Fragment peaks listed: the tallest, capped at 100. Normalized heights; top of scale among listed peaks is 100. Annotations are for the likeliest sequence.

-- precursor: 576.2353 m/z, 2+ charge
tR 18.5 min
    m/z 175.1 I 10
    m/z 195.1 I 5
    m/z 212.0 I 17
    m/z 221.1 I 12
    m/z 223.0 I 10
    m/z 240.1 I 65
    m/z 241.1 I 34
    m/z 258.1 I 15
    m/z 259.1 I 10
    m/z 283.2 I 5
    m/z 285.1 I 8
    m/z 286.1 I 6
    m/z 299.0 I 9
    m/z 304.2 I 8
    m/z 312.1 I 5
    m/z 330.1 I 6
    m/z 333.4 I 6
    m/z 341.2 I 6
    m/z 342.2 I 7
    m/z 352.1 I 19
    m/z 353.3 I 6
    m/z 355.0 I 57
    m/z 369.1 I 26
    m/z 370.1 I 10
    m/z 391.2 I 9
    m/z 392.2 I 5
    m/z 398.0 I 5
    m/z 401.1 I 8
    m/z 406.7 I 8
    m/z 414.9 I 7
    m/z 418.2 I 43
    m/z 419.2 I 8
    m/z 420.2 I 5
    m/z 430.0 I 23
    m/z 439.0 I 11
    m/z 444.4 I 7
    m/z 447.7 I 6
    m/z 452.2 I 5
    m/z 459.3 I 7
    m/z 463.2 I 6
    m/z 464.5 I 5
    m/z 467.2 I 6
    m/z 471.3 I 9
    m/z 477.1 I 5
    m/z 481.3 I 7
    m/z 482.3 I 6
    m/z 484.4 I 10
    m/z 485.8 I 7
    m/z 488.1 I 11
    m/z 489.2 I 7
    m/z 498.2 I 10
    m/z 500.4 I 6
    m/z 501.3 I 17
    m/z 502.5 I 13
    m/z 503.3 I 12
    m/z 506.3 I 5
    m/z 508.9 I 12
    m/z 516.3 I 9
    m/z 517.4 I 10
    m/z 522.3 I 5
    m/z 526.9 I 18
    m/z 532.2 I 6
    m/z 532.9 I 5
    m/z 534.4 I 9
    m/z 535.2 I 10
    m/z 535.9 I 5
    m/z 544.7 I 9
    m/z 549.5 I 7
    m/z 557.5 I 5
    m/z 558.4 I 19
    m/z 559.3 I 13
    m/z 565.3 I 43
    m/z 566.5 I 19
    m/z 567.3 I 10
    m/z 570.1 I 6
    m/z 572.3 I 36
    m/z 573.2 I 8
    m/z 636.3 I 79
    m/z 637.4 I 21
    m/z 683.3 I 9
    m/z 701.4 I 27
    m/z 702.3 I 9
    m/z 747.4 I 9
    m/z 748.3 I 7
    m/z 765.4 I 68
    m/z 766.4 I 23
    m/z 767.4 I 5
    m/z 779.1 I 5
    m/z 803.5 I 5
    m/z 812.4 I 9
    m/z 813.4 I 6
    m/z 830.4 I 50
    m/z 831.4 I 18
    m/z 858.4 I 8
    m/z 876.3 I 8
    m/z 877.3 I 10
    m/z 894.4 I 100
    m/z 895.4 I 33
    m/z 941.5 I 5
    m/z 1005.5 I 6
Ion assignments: {"y1": 175.1, "b2-H2O": 240.1, "b2": 258.1, "y4 2+": 283.2, "y2": 304.2, "b3-H2O": 369.1, "y3": 418.2, "y3 isotope": 419.2, "y7 2+": 447.7, "b4-H2O": 498.2, "b4": 516.3, "y4": 565.3, "y4 isotope": 566.5, "y5": 636.3, "y5 isotope": 637.4, "y6-H2O": 747.4, "y6": 765.4, "y6 isotope": 766.4, "b7-H2O": 830.4, "b7-H2O isotope": 831.4, "y7-NH3": 877.3, "y7": 894.4, "y7 isotope": 895.4, "y8-NH3": 1005.5}
Top candidate: EQEEAM[+15.9949]NER
Assignment confidence: 99%
PTMs: oxidation on M6
Chemical formula: C43H70N14O21S
Theoretical neutral mass: 1150.4561 Da
Precursor error: -0.0 ppm
Cleavages seen: 7 of 8
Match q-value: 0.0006
Precursor neutral mass: 1150.456 Da
Order not fixed by the main ion series: E1-Q2

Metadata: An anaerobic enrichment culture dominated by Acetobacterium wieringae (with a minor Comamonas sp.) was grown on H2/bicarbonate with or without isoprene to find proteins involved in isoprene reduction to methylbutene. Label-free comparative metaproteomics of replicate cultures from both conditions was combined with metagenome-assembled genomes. Proteins were subjected to digestion with trypsin. Fragmentation by HCD; spectra measured on Orbitrap Fusion Lumos. The fragment scans are low resolution (about ±0.5 m/z).